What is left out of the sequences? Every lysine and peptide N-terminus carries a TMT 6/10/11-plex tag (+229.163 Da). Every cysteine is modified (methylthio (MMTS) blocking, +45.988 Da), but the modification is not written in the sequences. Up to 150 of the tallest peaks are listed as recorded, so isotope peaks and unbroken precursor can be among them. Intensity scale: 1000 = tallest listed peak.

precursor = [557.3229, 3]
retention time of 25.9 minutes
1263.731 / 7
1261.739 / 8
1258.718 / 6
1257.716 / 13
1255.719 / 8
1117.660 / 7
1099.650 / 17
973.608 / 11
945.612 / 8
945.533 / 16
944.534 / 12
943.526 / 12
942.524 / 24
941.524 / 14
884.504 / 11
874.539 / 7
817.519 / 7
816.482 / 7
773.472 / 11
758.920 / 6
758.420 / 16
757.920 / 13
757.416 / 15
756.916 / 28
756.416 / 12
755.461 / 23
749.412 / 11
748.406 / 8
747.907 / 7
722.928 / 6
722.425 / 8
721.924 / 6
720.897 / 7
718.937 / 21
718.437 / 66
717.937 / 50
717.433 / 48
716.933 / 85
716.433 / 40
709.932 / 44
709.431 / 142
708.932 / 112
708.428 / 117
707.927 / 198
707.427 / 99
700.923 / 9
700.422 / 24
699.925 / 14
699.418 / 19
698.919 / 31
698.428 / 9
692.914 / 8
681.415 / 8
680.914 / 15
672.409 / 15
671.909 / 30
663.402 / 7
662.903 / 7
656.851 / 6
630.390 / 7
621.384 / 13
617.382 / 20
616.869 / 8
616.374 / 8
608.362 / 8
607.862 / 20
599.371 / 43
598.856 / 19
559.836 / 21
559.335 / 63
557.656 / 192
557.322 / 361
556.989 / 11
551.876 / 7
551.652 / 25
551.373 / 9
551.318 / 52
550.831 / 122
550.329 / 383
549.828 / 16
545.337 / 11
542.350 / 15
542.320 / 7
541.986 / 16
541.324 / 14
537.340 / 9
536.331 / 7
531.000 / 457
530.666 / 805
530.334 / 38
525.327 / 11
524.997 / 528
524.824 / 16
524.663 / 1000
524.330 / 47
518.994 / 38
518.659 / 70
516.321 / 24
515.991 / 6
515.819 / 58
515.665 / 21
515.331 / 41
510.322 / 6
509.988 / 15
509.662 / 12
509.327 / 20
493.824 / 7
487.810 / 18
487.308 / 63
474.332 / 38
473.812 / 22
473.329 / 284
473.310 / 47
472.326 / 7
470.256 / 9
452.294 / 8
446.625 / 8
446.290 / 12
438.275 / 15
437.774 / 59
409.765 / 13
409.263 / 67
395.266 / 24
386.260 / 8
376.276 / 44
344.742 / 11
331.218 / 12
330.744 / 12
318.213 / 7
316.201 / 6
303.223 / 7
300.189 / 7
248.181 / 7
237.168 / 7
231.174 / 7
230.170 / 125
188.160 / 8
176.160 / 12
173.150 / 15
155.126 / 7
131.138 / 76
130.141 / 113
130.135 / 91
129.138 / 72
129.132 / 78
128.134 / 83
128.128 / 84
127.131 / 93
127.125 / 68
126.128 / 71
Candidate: TKEGVGS(ph)PK, 0.99
Elemental formula: C62[13C]12H128N14[15N]3O23P
Calculated mass: 1668.9420 Da
Error: +2.9 ppm
Bonds covered: 8 of 8
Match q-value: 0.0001
Protein: E3 ubiquitin-protein ligase UBR4 (Ubr4, A2AN08)
Protein positions: 451-459
Order not shown by the fragments: none
Fragment ions:
m/z 376.276: y1 +K
m/z 473.329: y2 +P
m/z 237.168: y2 2+
m/z 331.218: b1 +T
m/z 344.742: b2 2+ +K
m/z 817.519: b3 +E
m/z 409.263: b3 2+
m/z 874.539: b4 +G
m/z 437.774: b4 2+
m/z 973.608: b5 +V
m/z 487.308: b5 2+
m/z 515.819: b6 2+ +G
m/z 542.350: y3-H3PO4
m/z 599.371: y4-H3PO4
m/z 300.189: y4-H3PO4 2+
m/z 755.461: y6-H3PO4
m/z 884.504: y7-H3PO4
m/z 621.384: y8-H3PO4 2+
m/z 1099.650: b7-H3PO4
m/z 550.329: b7-H3PO4 2+
m/z 598.856: b8-H3PO4 2+
m/z 303.223: a1
m/z 945.612: a5
m/z 524.663: p-H3PO4 3+
m/z 551.318: p-H2O 3+
m/z 557.322: p 3+
m/z 230.170: intact tag
m/z 126.128: reporter
m/z 127.125: reporter
m/z 127.131: reporter
m/z 128.128: reporter
m/z 128.134: reporter
m/z 129.132: reporter
m/z 129.138: reporter
m/z 130.135: reporter
m/z 130.141: reporter
m/z 131.138: reporter
m/z 231.174: intact tag iso1
m/z 409.765: b3 2+ iso1
m/z 438.275: b4 2+ iso1
m/z 474.332: y2 iso1
m/z 487.810: b5 2+ iso1
m/z 516.321: b6 2+ iso1
m/z 524.997: p-H3PO4 3+ iso1
m/z 525.327: p-H3PO4 3+ iso2
m/z 550.831: b7-H3PO4 2+ iso1
m/z 551.652: p-H2O 3+ iso1
m/z 557.656: p 3+ iso1

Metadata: This sample is of Mus musculus origin. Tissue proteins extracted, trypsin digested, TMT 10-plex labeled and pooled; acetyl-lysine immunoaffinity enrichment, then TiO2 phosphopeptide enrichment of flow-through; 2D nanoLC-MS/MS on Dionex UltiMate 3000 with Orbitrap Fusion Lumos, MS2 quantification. Conditions of this sample: strain: C57BL/6J; material: quadriceps muscle; extract: TiO2 phosphopeptide enrichment (acetyl-lysine flow-through); sex: male; mixed groups: young, aged, aged + Corylin, pooled reference. The proteins had been digested by trypsin. Instrument used: Orbitrap Fusion Lumos.